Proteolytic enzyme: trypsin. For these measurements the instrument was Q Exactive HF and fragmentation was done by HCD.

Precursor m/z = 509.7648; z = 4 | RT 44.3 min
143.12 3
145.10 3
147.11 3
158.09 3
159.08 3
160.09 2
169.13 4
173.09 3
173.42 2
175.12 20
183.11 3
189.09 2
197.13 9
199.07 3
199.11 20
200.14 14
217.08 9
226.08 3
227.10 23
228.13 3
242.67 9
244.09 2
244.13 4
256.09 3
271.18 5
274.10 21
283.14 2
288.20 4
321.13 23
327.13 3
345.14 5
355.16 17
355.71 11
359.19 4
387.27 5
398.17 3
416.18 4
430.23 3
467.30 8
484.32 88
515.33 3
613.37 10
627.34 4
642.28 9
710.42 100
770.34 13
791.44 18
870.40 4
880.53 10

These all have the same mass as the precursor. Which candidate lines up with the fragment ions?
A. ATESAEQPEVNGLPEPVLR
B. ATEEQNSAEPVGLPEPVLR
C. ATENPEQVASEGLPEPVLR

C, i.e. ATENPEQVASEGLPEPVLR. Matched b and y ions stand at 10 for A, 10 for B and 13 for C.

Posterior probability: 99%
Peak identities:
- a2, 145.10
- y1-NH3, 158.09
- AS internal, 159.08
- PV-CO internal, 169.13
- b2, 173.09
- y1, 175.12
- SE-CO internal, 189.09
- PV internal, 197.13
- SE-H2O internal, 199.07
- PE-CO internal, 199.11
- QV-CO internal, 200.14
- SE internal, 217.08
- EN-H2O internal, 226.08
- PE internal, 227.10
- QV internal, 228.13
- y4++, 242.67
- EN internal, 244.09
- SEG-H2O internal, 256.09
- y2-NH3, 271.18
- SEG internal, 274.10
- y2, 288.20
- TEN-H2O internal, 327.13
- TEN internal, 345.14
- PEQ internal, 355.16
- y6++, 355.71
- y3, 387.27
- b4-H2O, 398.17
- b4, 416.18
- y4-NH3, 467.30
- y4, 484.32
- y5, 613.37
- b6, 642.28
- y6, 710.42
- b7, 770.34
- y8, 880.53